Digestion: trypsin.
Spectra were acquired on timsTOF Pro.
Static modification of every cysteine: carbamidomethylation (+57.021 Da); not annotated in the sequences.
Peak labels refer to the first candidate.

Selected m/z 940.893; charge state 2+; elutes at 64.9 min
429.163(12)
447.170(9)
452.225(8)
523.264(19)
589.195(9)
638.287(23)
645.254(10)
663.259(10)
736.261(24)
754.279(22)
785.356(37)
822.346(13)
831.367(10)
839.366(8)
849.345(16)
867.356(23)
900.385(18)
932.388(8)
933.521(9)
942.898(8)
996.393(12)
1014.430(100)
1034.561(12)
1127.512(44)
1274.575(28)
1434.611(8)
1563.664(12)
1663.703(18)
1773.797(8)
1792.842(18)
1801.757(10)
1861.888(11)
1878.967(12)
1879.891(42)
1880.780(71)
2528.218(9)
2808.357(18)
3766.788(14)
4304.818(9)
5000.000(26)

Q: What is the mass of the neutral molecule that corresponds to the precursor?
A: 1879.771 Da, where the mass equals 2 times (m/z − 1.00728).

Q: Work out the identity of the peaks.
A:
b4-H2O+: 429.16
b4+: 447.17
y3+: 452.23
y4+: 523.26
b5-H2O+: 589.20
y5+: 638.29
b6-H2O+: 736.26
b6+: 754.28
y6+: 785.36
a7+: 839.37
b7-H2O+: 849.35
b7+: 867.36
y7+: 900.39
precursor-NH3++: 932.39
y8+: 1014.43
y9+: 1127.51
y10+: 1274.58
y11+: 1434.61
y12+: 1563.66
precursor+: 1880.78

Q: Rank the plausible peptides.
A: {"ESTECFINDFDANYR": "99%"}